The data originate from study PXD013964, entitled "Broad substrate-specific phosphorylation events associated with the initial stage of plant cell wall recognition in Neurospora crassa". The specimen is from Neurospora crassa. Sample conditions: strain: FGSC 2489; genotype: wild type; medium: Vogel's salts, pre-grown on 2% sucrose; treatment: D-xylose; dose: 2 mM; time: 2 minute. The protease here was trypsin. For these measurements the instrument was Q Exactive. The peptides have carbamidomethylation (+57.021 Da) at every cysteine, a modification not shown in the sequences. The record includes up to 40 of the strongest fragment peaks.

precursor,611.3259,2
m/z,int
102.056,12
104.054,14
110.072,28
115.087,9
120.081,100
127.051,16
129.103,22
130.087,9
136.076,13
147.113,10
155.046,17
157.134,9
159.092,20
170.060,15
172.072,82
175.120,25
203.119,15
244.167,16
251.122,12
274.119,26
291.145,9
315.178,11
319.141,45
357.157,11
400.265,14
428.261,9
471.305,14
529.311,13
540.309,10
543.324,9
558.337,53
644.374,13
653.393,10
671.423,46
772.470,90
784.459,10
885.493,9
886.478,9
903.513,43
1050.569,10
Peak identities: 147.11 -> y1 +K; 244.17 -> y2 +P; 400.27 -> y3 +R; 471.31 -> y4 +A; 558.34 -> y5 +S; 671.42 -> y6 +L; 772.47 -> y7 +T; 903.51 -> y8 +M; 172.07 -> b2 +GN; 319.14 -> b3 +F; 129.10 -> y1-H2O; 130.09 -> y1-NH3; 885.49 -> y8-H2O; 886.48 -> y8-NH3; 155.05 -> b2-NH3; 291.15 -> a3; 315.18 -> int. SAR; 428.26 -> int. LSAR; 104.05 -> immonium M; 120.08 -> immonium F
Sequence: GNFMTLSARPK
How sure: 99%
Runners-up: none
Chemical formula: C53H88N16O15S
Calculated monoisotopic mass: 1220.6336 Da
Error: +3.0 ppm
Matched intensity: 69%
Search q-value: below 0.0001
Protein: Protein kinase activator (mob-2b, Q7SD46)